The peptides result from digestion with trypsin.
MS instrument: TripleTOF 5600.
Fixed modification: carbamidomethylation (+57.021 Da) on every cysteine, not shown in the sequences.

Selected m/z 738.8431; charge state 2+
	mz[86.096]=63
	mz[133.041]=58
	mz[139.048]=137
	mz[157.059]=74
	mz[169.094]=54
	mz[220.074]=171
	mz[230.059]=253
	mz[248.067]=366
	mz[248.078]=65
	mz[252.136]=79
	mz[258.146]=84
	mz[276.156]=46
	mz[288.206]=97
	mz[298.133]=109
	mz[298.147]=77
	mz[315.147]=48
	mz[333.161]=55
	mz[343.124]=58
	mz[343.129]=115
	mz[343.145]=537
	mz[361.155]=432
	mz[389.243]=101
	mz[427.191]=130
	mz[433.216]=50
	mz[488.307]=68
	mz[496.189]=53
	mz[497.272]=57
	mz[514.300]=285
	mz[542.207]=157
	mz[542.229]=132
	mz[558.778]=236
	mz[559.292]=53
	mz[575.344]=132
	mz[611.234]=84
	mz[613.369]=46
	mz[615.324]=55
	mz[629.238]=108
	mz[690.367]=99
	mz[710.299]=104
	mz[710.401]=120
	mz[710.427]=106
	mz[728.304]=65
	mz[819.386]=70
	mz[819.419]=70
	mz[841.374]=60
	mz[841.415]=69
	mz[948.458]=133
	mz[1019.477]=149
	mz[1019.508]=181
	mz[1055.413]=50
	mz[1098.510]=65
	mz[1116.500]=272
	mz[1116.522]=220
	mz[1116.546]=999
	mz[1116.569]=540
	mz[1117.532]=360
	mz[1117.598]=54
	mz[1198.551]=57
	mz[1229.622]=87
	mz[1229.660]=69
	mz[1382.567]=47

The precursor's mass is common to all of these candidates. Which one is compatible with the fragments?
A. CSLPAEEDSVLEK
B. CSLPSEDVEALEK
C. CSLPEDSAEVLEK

Answer: A
Count of matched b and y ions: 14 for A, 9 for B and 10 for C.

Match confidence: very strong, 99%
Marked peaks: [(276.156, "y2"), (389.243, "y3"), (488.307, "y4"), (575.344, "y5"), (690.367, "y6"), (819.419, "y7"), (948.458, "y8"), (1019.477, "y9"), (1116.546, "y10"), (558.778, "y10^2"), (1229.622, "y11"), (615.324, "y11^2"), (248.067, "b2"), (361.155, "b3"), (258.146, "y2-18"), (1098.510, "y10-18"), (230.059, "b2-18"), (343.145, "b3-18"), (133.041, "a1"), (220.074, "a2"), (333.161, "a3"), (86.096, "imm(L/I)")]